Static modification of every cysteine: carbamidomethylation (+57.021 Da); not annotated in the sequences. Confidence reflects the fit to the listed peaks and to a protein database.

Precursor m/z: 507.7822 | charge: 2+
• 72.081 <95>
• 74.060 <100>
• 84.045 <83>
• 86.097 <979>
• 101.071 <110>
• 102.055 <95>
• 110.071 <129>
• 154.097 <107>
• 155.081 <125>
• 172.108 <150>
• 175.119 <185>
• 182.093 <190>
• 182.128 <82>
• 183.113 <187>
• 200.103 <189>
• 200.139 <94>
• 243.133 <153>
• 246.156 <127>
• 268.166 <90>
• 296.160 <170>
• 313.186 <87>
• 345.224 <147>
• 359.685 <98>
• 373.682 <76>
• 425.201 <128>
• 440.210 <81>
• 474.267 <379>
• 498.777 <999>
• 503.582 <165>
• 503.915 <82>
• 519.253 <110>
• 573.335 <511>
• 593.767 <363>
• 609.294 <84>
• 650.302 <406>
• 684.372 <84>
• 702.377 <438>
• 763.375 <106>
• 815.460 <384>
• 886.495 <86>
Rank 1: QALEVEVAR
Posterior probability: 99%
Molecular formula: C43H75N13O15; Calculated monoisotopic mass: 1013.5506 Da; Bonds covered: 8 of 8; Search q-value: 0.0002; Source protein: Exopolysaccharide export protein (epsB, P72877); Location: 423-431; Organism: Synechocystis sp.; Measured neutral mass: 1013.550 Da
Fragment assignments:
imm V 72.081
imm E-H2O 84.045
imm L/I 86.097
a1 101.071
imm E 102.055
a2 172.108
y1 175.119
b2-H2O 182.093
b2 200.103
int. LE 243.133
y2 246.156
b3-NH3 296.160
b3 313.186
y3 345.224
b4-NH3 425.201
y4 474.267
precursor-H2O++ 498.777
y5 573.335
y6-H2O 684.372
y6 702.377
y7 815.460
y8 886.495

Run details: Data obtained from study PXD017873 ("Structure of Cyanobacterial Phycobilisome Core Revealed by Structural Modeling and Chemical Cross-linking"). Sample from Synechocystis sp. PCC 6803 substr. GT-S. Conditions of this sample: treatment: BS3 chemical cross-linking. Enzyme: trypsin. Recorded on Q Exactive HF.